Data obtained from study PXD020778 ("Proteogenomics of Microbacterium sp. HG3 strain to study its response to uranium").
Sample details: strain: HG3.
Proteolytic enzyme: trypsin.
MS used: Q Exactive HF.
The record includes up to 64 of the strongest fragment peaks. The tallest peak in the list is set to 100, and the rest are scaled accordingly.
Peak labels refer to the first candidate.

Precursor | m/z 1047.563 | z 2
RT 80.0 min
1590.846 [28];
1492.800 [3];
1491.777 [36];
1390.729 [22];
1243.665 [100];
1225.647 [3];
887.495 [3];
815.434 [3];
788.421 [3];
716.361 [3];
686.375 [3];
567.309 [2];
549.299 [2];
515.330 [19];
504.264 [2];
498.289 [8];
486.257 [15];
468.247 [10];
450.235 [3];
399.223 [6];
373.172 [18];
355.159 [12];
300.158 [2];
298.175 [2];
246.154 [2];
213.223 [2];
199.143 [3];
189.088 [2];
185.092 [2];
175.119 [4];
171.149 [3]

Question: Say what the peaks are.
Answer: y1 +R = 175.119; y2 +A = 246.154; y5 +GVI = 515.330; y8 +TGD = 788.421; y9 +V = 887.495; y13 = 1243.665; y14 +F = 1390.729; y15 +T = 1491.777; y16 +V = 1590.846; b2 +ST = 189.088; b5 +TTI = 504.264; y13-H2O = 1225.647; b4-H2O = 373.172; b5-H2O = 486.257; b7-H2O = 686.375

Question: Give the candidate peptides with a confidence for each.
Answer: STTTIVTFPTGTVTGDGVIAR 0.99